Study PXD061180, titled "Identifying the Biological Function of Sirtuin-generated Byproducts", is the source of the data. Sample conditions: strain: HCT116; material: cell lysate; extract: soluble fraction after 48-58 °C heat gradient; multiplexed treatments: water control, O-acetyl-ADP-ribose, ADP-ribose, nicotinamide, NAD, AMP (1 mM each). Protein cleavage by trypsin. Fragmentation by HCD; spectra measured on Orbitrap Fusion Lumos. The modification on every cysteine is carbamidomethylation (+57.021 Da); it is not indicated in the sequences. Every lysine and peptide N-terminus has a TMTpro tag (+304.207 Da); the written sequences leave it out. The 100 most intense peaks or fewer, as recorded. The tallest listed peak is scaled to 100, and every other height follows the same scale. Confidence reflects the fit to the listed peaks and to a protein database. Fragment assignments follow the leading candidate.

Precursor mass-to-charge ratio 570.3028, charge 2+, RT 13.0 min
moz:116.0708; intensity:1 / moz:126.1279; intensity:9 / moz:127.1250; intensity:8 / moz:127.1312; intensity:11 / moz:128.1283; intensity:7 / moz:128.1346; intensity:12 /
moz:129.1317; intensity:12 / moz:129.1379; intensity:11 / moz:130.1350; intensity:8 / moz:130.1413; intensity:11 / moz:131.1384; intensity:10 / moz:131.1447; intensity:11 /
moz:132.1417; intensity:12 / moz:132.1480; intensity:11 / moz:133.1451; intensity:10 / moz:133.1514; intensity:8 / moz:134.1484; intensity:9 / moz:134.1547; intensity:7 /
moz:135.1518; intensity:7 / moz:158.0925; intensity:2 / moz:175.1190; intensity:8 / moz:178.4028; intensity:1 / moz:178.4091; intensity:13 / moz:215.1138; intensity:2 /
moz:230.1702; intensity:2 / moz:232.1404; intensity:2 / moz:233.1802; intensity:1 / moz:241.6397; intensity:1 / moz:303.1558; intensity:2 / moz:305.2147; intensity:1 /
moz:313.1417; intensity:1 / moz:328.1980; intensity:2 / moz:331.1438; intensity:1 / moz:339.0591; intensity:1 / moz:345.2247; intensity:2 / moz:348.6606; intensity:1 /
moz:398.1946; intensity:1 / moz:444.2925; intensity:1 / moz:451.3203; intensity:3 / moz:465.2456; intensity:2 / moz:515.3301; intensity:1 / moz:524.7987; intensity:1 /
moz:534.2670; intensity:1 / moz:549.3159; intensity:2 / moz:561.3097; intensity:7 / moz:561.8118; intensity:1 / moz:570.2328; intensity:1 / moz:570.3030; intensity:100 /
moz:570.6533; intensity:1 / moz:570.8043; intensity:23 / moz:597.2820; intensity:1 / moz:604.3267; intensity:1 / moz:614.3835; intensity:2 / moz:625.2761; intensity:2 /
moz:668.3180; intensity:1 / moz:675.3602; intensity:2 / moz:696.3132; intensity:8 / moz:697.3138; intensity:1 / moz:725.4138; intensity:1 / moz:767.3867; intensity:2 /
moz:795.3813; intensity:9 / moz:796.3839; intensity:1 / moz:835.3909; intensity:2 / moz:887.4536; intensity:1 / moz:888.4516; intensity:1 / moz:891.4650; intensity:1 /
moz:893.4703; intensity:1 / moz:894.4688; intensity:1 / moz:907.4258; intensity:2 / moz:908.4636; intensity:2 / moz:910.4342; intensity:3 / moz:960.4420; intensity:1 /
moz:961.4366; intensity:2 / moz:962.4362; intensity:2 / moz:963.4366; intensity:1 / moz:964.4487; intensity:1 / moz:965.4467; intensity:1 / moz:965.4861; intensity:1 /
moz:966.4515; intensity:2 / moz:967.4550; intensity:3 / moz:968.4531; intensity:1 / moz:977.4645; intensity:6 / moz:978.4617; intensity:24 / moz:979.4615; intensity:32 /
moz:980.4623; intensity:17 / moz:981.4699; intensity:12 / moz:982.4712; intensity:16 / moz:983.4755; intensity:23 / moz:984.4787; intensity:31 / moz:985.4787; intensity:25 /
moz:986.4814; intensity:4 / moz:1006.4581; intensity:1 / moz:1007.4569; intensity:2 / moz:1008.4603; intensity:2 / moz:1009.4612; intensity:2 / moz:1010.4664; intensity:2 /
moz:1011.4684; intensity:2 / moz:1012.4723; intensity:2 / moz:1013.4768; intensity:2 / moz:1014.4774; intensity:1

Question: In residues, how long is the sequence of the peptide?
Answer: Peptide length = 7 residues.

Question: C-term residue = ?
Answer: R = arginine.

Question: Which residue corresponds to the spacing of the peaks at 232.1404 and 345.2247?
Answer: The residue mass of leucine or isoleucine (L/I) is 113.0841, which matches the gap of 113.0843.

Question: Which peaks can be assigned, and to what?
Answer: y1+ +R at 175.1190; y2+ +G at 232.1404; y3+ +L at 345.2247; y4+ +V at 444.2925; y5+ +A at 515.3301; y6+ +C at 675.3602; b1+ +C at 465.2456; b2+ +C at 625.2761; b3+ +A at 696.3132; b4+ +V at 795.3813; b5+ +L at 908.4636; b6+ +G at 965.4861; y1-NH3+ at 158.0925; y2-NH3+ at 215.1138; y3-NH3+ at 328.1980; a2+ at 597.2820; a3+ at 668.3180; a4+ at 767.3867; parent++ at 570.3030; whole tag at 305.2147; reporter at 126.1279; reporter at 127.1250; reporter at 127.1312; reporter at 128.1283; reporter at 128.1346; reporter at 129.1317; reporter at 129.1379; reporter at 130.1350; reporter at 130.1413; reporter at 131.1384; reporter at 131.1447; reporter at 132.1417; reporter at 132.1480; reporter at 133.1451; reporter at 133.1514; reporter at 134.1484; reporter at 134.1547; reporter at 135.1518; parent++ isotope at 570.8043; b3+ isotope at 697.3138; b4+ isotope at 796.3839

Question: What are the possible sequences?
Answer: CCAVLGR, confident, 99%

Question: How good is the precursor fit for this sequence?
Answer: The calculated m/z comes out at 570.3029, for an error of -0.1 ppm.